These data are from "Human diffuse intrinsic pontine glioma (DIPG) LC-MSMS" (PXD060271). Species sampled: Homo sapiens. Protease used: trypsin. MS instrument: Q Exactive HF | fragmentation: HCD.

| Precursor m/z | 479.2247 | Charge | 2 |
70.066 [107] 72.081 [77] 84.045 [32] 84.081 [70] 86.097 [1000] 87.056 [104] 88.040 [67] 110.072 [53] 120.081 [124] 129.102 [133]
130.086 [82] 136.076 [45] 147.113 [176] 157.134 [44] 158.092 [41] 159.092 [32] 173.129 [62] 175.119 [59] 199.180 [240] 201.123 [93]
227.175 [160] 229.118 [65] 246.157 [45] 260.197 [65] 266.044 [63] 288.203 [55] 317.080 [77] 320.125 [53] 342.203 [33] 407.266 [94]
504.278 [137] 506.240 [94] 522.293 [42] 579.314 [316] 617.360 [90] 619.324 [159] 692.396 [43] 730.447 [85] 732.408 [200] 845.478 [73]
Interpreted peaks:
mz,ion
86.097,imm(L/I)
579.314,y5
147.113,y1
504.278,y4-H2O
129.102,y1-H2O
120.081,imm(F)
87.056,a1
407.266,y3
130.086,y1-NH3
84.081,imm(K-NH3)
88.040,imm(D)
260.197,y2
266.044,b2
320.125,internal GDF
692.396,y6
522.293,y4
Top hit: NC(+47.98)IGDFLK - high
Elemental formula: C40H64N10O15S
Theoretical neutral mass: 956.4273 Da
Mass error: +7.8 ppm
Protein match: Cullin-associated NEDD8-dissociated protein 1 (CAND1, Q86VP6)
Position in protein: 1006-1013
Order not fixed by the main ion series: N1-C2